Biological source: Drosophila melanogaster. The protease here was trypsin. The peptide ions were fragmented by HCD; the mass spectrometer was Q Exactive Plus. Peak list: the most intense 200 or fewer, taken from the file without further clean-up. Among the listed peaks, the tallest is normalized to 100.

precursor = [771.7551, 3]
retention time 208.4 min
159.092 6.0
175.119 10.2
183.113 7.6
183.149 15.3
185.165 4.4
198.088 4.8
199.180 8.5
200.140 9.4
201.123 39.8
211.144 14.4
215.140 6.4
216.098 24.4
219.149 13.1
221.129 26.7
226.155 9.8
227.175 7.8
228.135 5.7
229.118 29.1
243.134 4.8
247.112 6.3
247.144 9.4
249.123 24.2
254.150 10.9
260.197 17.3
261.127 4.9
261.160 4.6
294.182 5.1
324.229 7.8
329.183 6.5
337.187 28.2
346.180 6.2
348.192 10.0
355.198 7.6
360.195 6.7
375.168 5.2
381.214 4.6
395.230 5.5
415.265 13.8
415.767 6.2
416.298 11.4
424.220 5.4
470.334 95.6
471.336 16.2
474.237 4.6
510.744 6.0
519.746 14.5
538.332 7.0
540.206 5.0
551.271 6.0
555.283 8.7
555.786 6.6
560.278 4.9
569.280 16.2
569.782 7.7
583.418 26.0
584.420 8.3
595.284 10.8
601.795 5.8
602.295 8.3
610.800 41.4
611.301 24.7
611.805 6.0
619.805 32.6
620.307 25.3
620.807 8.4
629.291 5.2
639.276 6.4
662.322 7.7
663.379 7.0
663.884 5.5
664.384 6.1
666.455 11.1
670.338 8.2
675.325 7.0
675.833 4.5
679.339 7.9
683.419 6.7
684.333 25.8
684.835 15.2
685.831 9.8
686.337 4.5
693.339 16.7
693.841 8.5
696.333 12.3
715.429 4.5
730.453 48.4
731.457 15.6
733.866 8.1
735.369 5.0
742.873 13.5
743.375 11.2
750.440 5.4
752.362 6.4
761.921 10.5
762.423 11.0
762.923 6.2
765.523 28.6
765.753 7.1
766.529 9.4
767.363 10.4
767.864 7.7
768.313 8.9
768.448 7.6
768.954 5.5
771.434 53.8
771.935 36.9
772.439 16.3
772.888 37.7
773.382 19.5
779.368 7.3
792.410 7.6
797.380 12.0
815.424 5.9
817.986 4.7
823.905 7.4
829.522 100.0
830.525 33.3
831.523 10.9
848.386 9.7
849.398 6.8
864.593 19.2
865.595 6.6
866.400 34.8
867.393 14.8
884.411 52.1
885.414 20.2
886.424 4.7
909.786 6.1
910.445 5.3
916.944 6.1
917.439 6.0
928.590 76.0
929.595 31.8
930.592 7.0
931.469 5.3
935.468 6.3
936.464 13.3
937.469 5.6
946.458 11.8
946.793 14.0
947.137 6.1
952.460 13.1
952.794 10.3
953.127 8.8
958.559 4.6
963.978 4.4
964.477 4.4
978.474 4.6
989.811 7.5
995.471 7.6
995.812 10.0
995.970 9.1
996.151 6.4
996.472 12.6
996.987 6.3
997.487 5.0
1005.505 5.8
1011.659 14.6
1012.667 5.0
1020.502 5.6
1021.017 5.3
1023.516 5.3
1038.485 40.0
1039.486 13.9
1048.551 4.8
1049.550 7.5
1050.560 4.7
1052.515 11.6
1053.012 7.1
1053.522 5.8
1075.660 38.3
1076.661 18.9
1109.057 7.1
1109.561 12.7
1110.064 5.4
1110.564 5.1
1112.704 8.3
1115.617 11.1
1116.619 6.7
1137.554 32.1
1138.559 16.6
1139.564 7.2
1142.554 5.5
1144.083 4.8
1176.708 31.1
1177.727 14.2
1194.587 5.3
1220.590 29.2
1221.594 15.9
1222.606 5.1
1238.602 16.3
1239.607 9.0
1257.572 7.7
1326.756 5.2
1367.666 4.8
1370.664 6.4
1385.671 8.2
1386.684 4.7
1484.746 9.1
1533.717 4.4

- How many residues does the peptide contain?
  Peptide length = 21 residues.

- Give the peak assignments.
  [(260.197, "y2+ +LK"), (470.334, "y4+ +PL"), (583.418, "y5+ +L"), (730.453, "y6+ +M(ox)"), (829.522, "y7+ +V"), (415.265, "y7++"), (928.590, "y8+ +V"), (1075.660, "y9+ +F"), (538.332, "y9++"), (1176.708, "y10+ +T"), (715.429, "y13++ +PGV"), (216.098, "b2+ +SQ"), (329.183, "b3+ +I"), (595.284, "b5+ +EH"), (696.333, "b6+ +T"), (797.380, "b7+ +T"), (884.411, "b8+ +S"), (1038.485, "b10+ +PG"), (519.746, "b10++"), (1137.554, "b11+ +V"), (569.280, "b11++"), (1238.602, "b12+ +T"), (619.805, "b12++"), (1385.671, "b13+ +F"), (693.339, "b13++"), (1484.746, "b14+ +V"), (742.873, "b14++"), (792.410, "b15++ +V"), (666.455, "y6-CH4SO+"), (765.523, "y7-CH4SO+"), (864.593, "y8-CH4SO+"), (1011.659, "y9-CH4SO+"), (1112.704, "y10-CH4SO+"), (198.088, "b2-H2O+"), (779.368, "b7-H2O+"), (866.400, "b8-H2O+"), (510.744, "b10-H2O++"), (560.278, "b11-H2O++"), (1220.590, "b12-H2O+"), (610.800, "b12-H2O++"), (1367.666, "b13-H2O+"), (684.333, "b13-H2O++"), (733.866, "b14-H2O++"), (1109.561, "a11+"), (765.753, "precursor-H2O+++"), (183.113, "int. VT-H2O"), (183.149, "int. LP-CO"), (199.180, "int. LL-CO"), (201.123, "int. VT"), (211.144, "int. LP"), (215.140, "int. IE-CO"), (219.149, "int. FV-CO"), (221.129, "int. TF-CO"), (227.175, "int. LL"), (243.134, "int. IE"), (247.112, "int. VM(ox)"), (247.144, "int. FV"), (249.123, "int. TF"), (254.150, "int. PGV"), (261.127, "int. M(ox)L"), (324.229, "int. LPL"), (346.180, "int. VVM(ox)"), (348.192, "int. VTF"), (355.198, "int. PGVT"), (360.195, "int. VM(ox)L"), (415.767, "y7++ isotope"), (471.336, "y4+ isotope"), (569.782, "b11++ isotope"), (584.420, "y5+ isotope"), (611.301, "b12-H2O++ isotope"), (611.805, "b12-H2O++ 2nd isotope"), (620.307, "b12++ isotope"), (620.807, "b12++ 2nd isotope"), (684.835, "b13-H2O++ isotope"), (693.841, "b13++ isotope"), (731.457, "y6+ isotope"), (743.375, "b14++ isotope"), (766.529, "y7-CH4SO+ isotope"), (830.525, "y7+ isotope"), (831.523, "y7+ 2nd isotope"), (865.595, "y8-CH4SO+ isotope"), (885.414, "b8+ isotope"), (886.424, "b8+ 2nd isotope"), (929.595, "y8+ isotope"), (930.592, "y8+ 2nd isotope"), (1012.667, "y9-CH4SO+ isotope"), (1039.486, "b10+ isotope"), (1076.661, "y9+ isotope"), (1110.564, "a11+ isotope"), (1138.559, "b11+ isotope"), (1139.564, "b11+ 2nd isotope"), (1221.594, "b12-H2O+ isotope"), (1222.606, "b12-H2O+ 2nd isotope"), (1239.607, "b12+ isotope"), (1386.684, "b13+ isotope")]

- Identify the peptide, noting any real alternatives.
  - SQIEHTTSPGVTFVVM(ox)LPLLK [99%]